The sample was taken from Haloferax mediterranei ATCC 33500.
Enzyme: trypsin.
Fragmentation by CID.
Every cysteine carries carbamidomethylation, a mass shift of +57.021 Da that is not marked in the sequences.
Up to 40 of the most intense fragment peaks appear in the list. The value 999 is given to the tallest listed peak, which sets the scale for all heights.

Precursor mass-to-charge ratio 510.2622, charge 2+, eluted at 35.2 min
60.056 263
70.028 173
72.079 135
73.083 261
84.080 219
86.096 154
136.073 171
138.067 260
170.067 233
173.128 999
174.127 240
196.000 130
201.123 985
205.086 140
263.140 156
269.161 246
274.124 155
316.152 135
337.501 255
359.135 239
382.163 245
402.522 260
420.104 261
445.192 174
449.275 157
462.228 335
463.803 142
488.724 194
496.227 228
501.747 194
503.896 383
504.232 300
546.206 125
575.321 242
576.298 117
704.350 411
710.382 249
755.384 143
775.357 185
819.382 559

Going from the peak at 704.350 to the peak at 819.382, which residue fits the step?
The spacing of 115.032 matches aspartate (D), whose residue mass is 115.027.

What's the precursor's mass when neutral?
1018.510 Da, from (m/z − 1.00728) × 2.

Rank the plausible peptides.
SLDELTADR (fairly high, 90%)

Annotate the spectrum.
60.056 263 ?
70.028 173 ?
72.079 135 ?
73.083 261 ?
84.080 219 ?
86.096 154 immonium L/I
136.073 171 ?
138.067 260 ?
170.067 233 ?
173.128 999 a2
174.127 240 ?
196.000 130 ?
201.123 985 b2
205.086 140 ?
263.140 156 ?
269.161 246 ?
274.124 155 ?
316.152 135 b3
337.501 255 ?
359.135 239 ?
382.163 245 ?
402.522 260 ?
420.104 261 ?
445.192 174 b4
449.275 157 ?
462.228 335 y4
463.803 142 ?
488.724 194 ?
496.227 228 ?
501.747 194 precursor-NH3^2
503.896 383 ?
504.232 300 ?
546.206 125 ?
575.321 242 y5
576.298 117 ?
704.350 411 y6
710.382 249 ?
755.384 143 ?
775.357 185 ?
819.382 559 y7